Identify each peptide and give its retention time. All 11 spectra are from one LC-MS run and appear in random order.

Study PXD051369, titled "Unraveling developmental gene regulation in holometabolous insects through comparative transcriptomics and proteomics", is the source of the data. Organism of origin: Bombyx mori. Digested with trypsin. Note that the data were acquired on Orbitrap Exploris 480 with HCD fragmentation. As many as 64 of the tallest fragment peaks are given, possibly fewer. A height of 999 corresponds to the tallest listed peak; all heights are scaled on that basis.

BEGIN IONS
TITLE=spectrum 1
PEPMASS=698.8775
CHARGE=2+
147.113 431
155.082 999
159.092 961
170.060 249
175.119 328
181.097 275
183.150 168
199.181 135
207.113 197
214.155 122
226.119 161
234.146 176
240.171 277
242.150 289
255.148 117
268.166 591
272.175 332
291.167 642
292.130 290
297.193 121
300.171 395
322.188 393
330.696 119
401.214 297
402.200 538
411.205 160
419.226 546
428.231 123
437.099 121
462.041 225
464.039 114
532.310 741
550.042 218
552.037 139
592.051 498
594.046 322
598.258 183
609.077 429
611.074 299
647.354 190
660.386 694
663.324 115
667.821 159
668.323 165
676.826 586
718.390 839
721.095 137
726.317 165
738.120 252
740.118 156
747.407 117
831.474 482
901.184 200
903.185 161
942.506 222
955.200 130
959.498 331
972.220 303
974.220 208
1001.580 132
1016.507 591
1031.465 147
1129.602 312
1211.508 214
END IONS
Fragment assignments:
- 147.11: y1
- 747.41: y6
- 1016.51: y9
- 155.08: b2
- 268.17: b3
- 240.17: a3
- 159.09: imm. W
Call: GPIIGPDTWLEAK (almost certain, 99%)
tR = 98.5 min

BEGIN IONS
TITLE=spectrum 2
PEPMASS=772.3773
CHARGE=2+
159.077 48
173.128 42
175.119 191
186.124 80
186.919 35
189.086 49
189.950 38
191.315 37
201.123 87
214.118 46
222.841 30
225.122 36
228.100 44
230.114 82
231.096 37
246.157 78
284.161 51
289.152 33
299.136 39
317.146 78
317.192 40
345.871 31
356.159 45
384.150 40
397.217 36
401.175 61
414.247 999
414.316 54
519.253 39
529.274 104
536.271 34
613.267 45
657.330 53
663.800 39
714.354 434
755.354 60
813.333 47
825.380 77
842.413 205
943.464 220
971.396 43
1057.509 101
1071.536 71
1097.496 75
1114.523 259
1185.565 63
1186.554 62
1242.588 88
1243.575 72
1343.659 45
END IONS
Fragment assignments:
- 175.12: y1
- 246.16: y2
- 317.19: y3
- 414.25: y4
- 529.27: y5
- 657.33: y6
- 714.35: y7
- 842.41: y8
- 943.46: y9
- 1057.51: y10
- 1114.52: y11
- 1185.57: y12
- 1242.59: y13
- 201.12: b2
- 397.22: y4-NH3
- 825.38: y8-NH3
- 1097.50: y11-NH3
- 663.80: y14-NH3(2+)
- 284.16: b3-H2O
- 173.13: a2
- 159.08: int(TG)
- 189.09: int(ST)
- 230.11: int(TQ)
- 317.15: int(STGA)
- 401.18: int(GNTQ)
Call: LSTGAGNTQGQDPAAR (almost certain, 99%)
tR = 31.2 min

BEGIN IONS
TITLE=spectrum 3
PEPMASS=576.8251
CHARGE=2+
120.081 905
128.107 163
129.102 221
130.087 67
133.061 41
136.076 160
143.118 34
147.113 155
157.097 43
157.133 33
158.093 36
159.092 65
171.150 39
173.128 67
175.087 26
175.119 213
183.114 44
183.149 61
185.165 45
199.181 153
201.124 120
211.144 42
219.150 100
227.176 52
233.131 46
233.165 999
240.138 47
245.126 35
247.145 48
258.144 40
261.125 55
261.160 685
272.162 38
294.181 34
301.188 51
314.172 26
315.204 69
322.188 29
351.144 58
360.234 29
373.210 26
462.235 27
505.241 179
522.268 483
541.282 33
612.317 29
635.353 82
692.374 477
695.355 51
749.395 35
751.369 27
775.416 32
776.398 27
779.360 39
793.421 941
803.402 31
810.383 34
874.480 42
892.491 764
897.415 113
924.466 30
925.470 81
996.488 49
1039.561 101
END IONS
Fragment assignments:
- 175.12: y1
- 522.27: y4
- 635.35: y5
- 692.37: y6
- 793.42: y7
- 892.49: y8
- 1039.56: y9
- 261.16: b2
- 158.09: y1-NH3
- 245.13: y2-NH3
- 505.24: y4-NH3
- 775.42: y7-H2O
- 776.40: y7-NH3
- 874.48: y8-H2O
- 233.17: a2
- 173.13: int(VT-CO)
- 183.11: int(VT-H2O)
- 183.15: int(LP-CO)
- 201.12: int(VT)
- 211.14: int(LP)
- 219.15: int(FV-CO)
- 247.15: int(FV)
- 258.14: int(VTG)
- 261.13: int(PY)
- 272.16: int(TGL)
- 120.08: imm. F
- 136.08: imm. Y
Call: LFVTGLPYSR (almost certain, 99%)
Likely interfering peptide: GVVSDFEMLR [z=2] - b2 157.10, y5 695.36, y6 810.38, y7 897.42, y8 996.49
tR = 90.2 min

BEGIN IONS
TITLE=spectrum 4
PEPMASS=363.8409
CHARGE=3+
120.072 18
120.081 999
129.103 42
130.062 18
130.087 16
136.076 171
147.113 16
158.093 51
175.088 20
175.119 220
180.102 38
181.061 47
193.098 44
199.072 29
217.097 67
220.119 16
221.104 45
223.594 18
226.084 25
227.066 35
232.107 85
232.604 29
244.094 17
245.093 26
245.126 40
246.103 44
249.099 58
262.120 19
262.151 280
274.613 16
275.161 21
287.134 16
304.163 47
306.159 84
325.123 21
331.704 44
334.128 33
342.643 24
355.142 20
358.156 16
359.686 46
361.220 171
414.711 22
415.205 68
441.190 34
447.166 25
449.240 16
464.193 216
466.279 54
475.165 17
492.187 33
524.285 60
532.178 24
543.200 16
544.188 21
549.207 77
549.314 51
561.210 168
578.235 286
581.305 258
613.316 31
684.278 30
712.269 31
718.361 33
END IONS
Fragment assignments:
- 175.12: y1
- 262.15: y2
- 361.22: y3
- 524.29: y4
- 581.31: y5
- 718.36: y6
- 359.69: y6(2+)
- 244.09: b2
- 158.09: y1-NH3
- 245.13: y2-NH3
- 414.71: y7-H2O(2+)
- 415.21: y7-NH3(2+)
- 226.08: b2-H2O
- 227.07: b2-NH3
- 492.19: b4-NH3
- 246.10: b4-H2O(2+)
- 549.21: b5-NH3
- 274.61: b5-H2O(2+)
- 712.27: b6-NH3
- 136.08: imm. Y
Call: QDQHGYVSR (almost certain, 99%)
tR = 19.5 min

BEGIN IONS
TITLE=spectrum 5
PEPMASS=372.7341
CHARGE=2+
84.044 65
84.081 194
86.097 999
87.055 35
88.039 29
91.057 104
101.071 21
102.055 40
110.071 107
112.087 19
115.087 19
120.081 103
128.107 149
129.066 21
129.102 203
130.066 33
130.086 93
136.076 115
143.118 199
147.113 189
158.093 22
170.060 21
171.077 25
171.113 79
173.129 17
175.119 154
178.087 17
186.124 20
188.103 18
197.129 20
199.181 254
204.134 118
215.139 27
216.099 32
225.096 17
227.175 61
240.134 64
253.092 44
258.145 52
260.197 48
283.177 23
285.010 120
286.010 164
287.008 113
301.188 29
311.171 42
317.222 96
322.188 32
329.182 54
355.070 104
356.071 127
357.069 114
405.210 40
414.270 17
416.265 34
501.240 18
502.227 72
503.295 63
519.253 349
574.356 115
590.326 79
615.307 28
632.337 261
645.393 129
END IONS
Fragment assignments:
- 147.11: y1
- 204.13: y2
- 317.22: y3
- 574.36: y6
- 645.39: y7
- 171.11: b2
- 129.10: y1-H2O
- 130.09: y1-NH3
- 186.12: y2-H2O
- 143.12: a2
- 216.10: int(AGS)
- 240.13: int(GSI-H2O)
- 258.15: int(GSI)
- 329.18: int(AGSI)
- 84.08: imm. K-NH3
- 86.10: imm. L/I
Call: VAGSIIGK (almost certain, 99%)
tR = 41.6 min

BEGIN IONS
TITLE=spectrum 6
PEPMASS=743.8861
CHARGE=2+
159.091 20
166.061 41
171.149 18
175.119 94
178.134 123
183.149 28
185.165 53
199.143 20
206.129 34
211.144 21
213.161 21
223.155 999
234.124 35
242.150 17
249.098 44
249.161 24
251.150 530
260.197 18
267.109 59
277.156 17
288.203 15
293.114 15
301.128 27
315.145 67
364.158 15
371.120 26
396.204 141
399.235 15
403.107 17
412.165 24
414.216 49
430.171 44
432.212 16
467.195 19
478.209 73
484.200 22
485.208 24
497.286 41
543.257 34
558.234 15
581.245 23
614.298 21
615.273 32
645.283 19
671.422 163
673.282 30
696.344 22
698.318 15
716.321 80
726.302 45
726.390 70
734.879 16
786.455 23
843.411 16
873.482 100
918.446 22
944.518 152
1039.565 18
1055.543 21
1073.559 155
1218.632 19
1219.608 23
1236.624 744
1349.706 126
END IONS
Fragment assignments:
- 175.12: y1
- 288.20: y2
- 671.42: y6
- 786.46: y7
- 873.48: y8
- 944.52: y9
- 1073.56: y10
- 1236.62: y11
- 1349.71: y12
- 251.15: b2
- 414.22: b3
- 543.26: b4
- 614.30: b5
- 399.24: y3-NH3
- 1055.54: y10-H2O
- 1219.61: y11-NH3
- 396.20: b3-H2O
- 223.16: a2
- 734.88: precursor-H2O(2+)
- 242.15: int(LQ)
- 249.16: int(IY-CO)
- 277.16: int(IY)
- 293.11: int(YE)
Call: HIYEASDAALQLR (almost certain, 99%)
tR = 65.0 min

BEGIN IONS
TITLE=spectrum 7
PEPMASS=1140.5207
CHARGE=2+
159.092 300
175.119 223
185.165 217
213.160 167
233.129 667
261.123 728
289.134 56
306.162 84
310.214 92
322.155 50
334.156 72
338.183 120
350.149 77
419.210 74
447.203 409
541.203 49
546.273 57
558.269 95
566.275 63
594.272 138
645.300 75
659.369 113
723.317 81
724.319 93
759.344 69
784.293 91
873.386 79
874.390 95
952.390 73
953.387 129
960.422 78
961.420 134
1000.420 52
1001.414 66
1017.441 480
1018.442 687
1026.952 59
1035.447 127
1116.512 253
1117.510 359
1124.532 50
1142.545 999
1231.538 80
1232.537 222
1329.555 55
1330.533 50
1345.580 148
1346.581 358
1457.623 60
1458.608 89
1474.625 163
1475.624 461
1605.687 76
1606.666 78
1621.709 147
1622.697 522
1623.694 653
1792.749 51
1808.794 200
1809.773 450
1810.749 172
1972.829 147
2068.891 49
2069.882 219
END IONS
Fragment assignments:
- 175.12: y1
- 338.18: y2
- 558.27: y4
- 645.30: y5
- 759.34: y6
- 873.39: y7
- 960.42: y8
- 1017.44: y9
- 1116.51: y10
- 1231.54: y11
- 1345.58: y12
- 1474.63: y13
- 213.16: b2
- 310.21: b3
- 1000.42: y9-NH3
- 185.17: a2
- 447.20: int(PYW)
- 594.27: int(PYWF)
- 723.32: int(PYWFE)
- 159.09: imm. W
Call: VLPYWFENDVGSNNSGYYR (almost certain, 99%)
tR = 102.3 min

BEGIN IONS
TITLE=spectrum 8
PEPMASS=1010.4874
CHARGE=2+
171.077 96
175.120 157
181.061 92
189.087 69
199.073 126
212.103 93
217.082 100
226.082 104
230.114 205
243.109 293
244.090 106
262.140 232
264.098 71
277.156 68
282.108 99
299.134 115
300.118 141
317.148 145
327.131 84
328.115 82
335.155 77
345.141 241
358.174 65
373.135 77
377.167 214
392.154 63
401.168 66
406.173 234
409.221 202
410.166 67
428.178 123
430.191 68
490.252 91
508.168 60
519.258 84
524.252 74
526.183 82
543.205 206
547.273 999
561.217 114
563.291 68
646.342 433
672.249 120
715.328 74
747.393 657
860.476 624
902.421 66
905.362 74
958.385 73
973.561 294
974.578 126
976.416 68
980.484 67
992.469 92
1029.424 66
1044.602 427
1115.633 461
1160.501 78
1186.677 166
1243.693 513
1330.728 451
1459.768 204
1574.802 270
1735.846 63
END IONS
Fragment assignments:
- 262.14: y2
- 377.17: y3
- 490.25: y4
- 547.27: y5
- 646.34: y6
- 747.39: y7
- 860.48: y8
- 973.56: y9
- 1044.60: y10
- 1115.63: y11
- 1186.68: y12
- 1243.69: y13
- 1330.73: y14
- 1459.77: y15
- 1574.80: y16
- 217.08: b2
- 561.22: b5
- 1160.50: b12
- 199.07: b2-H2O
- 300.12: b3-H2O
- 428.18: b4-H2O
- 543.21: b5-H2O
- 672.25: b6-H2O
- 958.39: b10-H2O
- 1029.42: b11-H2O
- 189.09: a2
- 212.10: int(TQ-H2O)
- 230.11: int(TQ)
- 299.13: int(STQ-H2O)
- 317.15: int(STQ)
- 327.13: int(TQD-H2O)
- 345.14: int(TQD)
- 373.14: int(QDE)
- 401.17: int(GLDD)
Call: ESTQDESGAAAILTVGLDDK (almost certain, 98%)
tR = 96.9 min

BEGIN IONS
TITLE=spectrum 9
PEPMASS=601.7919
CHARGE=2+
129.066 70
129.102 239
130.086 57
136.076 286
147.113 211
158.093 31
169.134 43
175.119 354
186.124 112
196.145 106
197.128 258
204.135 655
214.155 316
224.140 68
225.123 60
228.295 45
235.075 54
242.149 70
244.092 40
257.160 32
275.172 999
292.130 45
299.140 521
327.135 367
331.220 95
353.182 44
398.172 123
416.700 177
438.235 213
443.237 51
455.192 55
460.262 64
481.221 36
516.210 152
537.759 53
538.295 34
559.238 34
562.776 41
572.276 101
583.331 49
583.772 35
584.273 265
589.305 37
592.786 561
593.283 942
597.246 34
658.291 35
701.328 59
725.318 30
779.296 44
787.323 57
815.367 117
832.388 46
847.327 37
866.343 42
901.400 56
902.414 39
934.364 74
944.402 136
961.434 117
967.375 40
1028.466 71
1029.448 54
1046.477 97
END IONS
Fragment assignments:
- 175.12: y1
- 331.22: y2
- 460.26: y3
- 589.31: y4
- 832.39: y6
- 416.70: y6(2+)
- 961.43: y7
- 481.22: y7(2+)
- 537.76: y8(2+)
- 242.15: b2
- 1028.47: b8
- 158.09: y1-NH3
- 443.24: y3-NH3
- 572.28: y4-NH3
- 701.33: y5-NH3
- 815.37: y6-NH3
- 944.40: y7-NH3
- 224.14: b2-H2O
- 225.12: b2-NH3
- 353.18: b3-H2O
- 597.25: b5-NH3
- 214.16: a2
- 592.79: precursor-H2O(2+)
- 593.28: precursor-NH3(2+)
Call: QIENEEERR (almost certain, 99%)
tR = 18.5 min

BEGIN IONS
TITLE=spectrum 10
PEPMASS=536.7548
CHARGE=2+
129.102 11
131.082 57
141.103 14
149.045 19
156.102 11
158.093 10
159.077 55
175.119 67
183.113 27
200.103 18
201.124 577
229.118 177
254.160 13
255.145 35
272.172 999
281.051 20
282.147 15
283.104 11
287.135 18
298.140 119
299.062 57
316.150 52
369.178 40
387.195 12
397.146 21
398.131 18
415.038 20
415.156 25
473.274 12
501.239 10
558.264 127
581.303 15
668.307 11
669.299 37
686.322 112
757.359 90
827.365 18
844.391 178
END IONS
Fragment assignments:
- 175.12: y1
- 272.17: y2
- 387.20: y3
- 501.24: y4
- 558.26: y5
- 757.36: y7
- 844.39: y8
- 229.12: b2
- 316.15: b3
- 158.09: y1-NH3
- 254.16: y2-H2O
- 255.15: y2-NH3
- 669.30: y6-NH3
- 827.37: y8-NH3
- 298.14: b3-H2O
- 369.18: b4-H2O
- 668.31: b7-H2O
- 201.12: a2
- 131.08: int(SA-CO)
- 159.08: int(SA)
- 200.10: int(AQ)
- 287.14: int(SAQ)
- 415.16: int(QGND)
Call: DLSAQGNDPR (almost certain, 99%)
tR = 28.3 min

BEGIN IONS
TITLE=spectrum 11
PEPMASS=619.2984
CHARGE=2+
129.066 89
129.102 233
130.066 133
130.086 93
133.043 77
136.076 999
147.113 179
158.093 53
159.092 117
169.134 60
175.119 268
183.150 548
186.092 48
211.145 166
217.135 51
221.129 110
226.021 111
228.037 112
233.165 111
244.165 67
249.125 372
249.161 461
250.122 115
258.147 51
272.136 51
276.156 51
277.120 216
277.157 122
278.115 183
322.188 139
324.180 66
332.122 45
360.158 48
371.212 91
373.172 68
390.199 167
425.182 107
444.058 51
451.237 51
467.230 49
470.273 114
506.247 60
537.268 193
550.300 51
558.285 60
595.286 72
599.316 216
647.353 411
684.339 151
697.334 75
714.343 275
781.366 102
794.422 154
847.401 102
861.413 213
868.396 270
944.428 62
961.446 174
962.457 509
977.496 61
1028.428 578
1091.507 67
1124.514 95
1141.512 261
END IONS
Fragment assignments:
- 147.11: y1
- 276.16: y2
- 390.20: y3
- 537.27: y4
- 684.34: y5
- 847.40: y6
- 961.45: y7
- 1124.51: y8
- 277.16: b2
- 962.46: b7
- 129.10: y1-H2O
- 130.09: y1-NH3
- 258.15: y2-H2O
- 373.17: y3-NH3
- 944.43: b7-H2O
- 249.16: a2
- 425.18: int(NYF)
- 136.08: imm. Y
Call: IYNYFFNEK (almost certain, 99%)
tR = 84.8 min